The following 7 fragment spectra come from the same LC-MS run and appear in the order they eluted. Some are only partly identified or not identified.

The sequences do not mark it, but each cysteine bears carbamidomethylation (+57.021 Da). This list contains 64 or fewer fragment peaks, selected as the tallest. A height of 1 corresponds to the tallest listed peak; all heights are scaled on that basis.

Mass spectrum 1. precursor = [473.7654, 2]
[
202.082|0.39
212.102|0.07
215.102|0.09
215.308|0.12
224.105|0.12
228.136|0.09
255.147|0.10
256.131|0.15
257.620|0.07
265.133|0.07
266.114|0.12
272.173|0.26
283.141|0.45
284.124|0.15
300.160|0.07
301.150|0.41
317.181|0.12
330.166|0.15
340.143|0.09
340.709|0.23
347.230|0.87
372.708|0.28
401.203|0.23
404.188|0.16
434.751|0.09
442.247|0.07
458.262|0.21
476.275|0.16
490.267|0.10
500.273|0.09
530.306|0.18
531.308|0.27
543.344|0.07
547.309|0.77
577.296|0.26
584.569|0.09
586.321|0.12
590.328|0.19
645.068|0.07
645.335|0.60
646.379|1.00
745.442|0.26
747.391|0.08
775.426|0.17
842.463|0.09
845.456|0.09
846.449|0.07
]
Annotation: y_2 (347.230); y_3 (476.275); y_4 (547.309); y_5 (646.379); y_6 (745.442); b_2 (202.082); b_3 (301.150); y_3-H2O (458.262); b_3-H2O (283.141); b_3-NH3 (284.124); int(EK[Lactyl]) (330.166); int(AEK[Lactyl]) (401.203); int(VAEK[Lactyl]) (500.273)
Assignment: NSVVAEK[Lactyl]K
Confidence in the match: 0.50
Also possible: NSVVAEKK[Lactyl] 0.35
Measured neutral mass: 945.516 Da

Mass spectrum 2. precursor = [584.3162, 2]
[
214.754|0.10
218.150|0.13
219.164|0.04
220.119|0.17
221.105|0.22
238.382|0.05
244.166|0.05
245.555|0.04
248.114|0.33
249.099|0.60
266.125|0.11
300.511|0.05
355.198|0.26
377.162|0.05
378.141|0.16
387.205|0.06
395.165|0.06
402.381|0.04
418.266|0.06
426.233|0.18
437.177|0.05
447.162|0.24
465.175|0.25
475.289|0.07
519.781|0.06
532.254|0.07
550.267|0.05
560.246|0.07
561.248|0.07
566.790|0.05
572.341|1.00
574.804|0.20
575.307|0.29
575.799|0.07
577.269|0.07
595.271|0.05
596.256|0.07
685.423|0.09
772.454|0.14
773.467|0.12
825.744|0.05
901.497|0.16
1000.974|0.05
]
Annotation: y_2 (218.150); y_3 (418.266); y_4 (475.289); y_5 (572.341); y_6 (685.423); y_7 (772.454); y_8 (901.497); y_9(2+) (519.781); b_2 (266.125); b_3 (395.165); b_2-H2O (248.114); b_2-NH3 (249.099); b_3-NH3 (378.141); b_4-NH3 (465.175); b_5-H2O (577.269); p-H2O(2+) (574.804); int(PGK[Lactyl]) (355.198); int(PGK[Lactyl]A) (426.233); p-H2O(2+) iso1 (575.307)
Assignment: QHESIPGK[Lactyl]AK picked at isotope +1
Confidence in the match: 0.90
Cleavages seen: 8 of 9
Measured neutral mass: 1166.618 Da (M+1 peak)
Stretches of unproven order: A9-K10

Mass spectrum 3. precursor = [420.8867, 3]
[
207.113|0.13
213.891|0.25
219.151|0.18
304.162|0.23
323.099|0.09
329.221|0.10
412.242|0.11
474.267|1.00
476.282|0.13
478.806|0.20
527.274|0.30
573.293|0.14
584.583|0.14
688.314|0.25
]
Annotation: y_2 (304.162); y_4 (474.267); b_2 (329.221); b_4 (573.293); b_5 (688.314)
Assignment: KK[Lactyl]EDDVGIER
Confidence in the match: 0.50
Also possible: K[Lactyl]KEDDVGIER 0.40
Measured neutral mass: 1259.638 Da

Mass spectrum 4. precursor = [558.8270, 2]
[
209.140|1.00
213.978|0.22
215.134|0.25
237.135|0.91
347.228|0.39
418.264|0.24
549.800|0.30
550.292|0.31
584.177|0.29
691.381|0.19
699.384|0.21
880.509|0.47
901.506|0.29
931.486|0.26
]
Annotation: y_2 (347.228); y_3 (418.264); y_7 (880.509); b_2 (237.135); b_6 (699.384); a_2 (209.140)
Assignment: HVTYVVAK[Lactyl]K
Confidence in the match: 0.35
Also possible: HVTYVVAKK[Lactyl] 0.05
Measured neutral mass: 1115.639 Da

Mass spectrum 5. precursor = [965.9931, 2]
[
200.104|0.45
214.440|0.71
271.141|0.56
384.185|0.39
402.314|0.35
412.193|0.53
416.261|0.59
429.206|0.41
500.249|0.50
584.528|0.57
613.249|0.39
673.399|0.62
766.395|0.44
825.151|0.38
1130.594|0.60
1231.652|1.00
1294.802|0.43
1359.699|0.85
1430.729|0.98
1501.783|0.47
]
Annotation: y_3 (416.261); y_5 (673.399); y_10 (1130.594); y_11 (1231.652); y_12 (1359.699); y_13 (1430.729); y_14 (1501.783); b_5 (429.206); b_6 (500.249); int(AQ) (200.104); int(AAQ) (271.141)
Assignment: SAAQAAAQTNSNAAGK[Lactyl]QLR picked at isotope +1
Confidence in the match: 0.40
Measured neutral mass: 1929.972 Da (M+1 peak)

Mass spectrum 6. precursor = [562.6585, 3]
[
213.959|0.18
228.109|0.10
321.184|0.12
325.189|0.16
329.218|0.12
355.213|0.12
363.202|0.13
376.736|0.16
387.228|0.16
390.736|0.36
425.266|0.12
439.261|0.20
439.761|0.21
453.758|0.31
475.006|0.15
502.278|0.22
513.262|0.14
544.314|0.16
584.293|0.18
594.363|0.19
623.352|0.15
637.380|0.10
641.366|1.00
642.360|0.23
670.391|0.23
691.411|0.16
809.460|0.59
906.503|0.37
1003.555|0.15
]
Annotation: y_5 (544.314); y_6 (641.366); y_6(2+) (321.184); y_8 (809.460); y_9 (906.503); y_9(2+) (453.758); y_10 (1003.555); y_10(2+) (502.278); b_3 (387.228); b_7(2+) (390.736); b_8(2+) (439.261); y_6-H2O (623.352); b_5-H2O (594.363); int(K[Lactyl]K) (329.218); int(PAPP) (363.202); b_8(2+) iso1 (439.761)
Assignment: SVK[Lactyl]KPAPPPAPPQATK
Confidence in the match: 0.25
Also possible: SVKK[Lactyl]PAPPPAPPQATK 0.05
Measured neutral mass: 1684.954 Da

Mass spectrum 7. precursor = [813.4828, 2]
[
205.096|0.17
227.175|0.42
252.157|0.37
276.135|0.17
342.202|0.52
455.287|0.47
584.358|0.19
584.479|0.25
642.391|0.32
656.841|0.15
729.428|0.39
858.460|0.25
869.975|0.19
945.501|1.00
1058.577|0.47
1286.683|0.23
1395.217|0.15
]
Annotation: y_5 (642.391); y_6 (729.428); y_7 (858.460); y_8 (945.501); y_9 (1058.577); y_11 (1286.683); b_2 (227.175); b_4 (455.287); int(ILD) (342.202)
Assignment: IILDLISESPIK[Lactyl]GR
Confidence in the match: 0.85
Cleavages seen: 8 of 13
Measured neutral mass: 1624.951 Da
Stretches of unproven order: P10-R14

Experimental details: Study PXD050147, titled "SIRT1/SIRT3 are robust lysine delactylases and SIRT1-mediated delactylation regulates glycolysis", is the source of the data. organism=Homo sapiens. Sample conditions: strain: HepG2; material: cells; health: hepatoblastoma; genotype: wild type; extract: lysine lactylation peptide enrichment (pan anti-Kla). Proteins were cut into peptides with trypsin. Spectra from Q Exactive HF, fragmentation method HCD.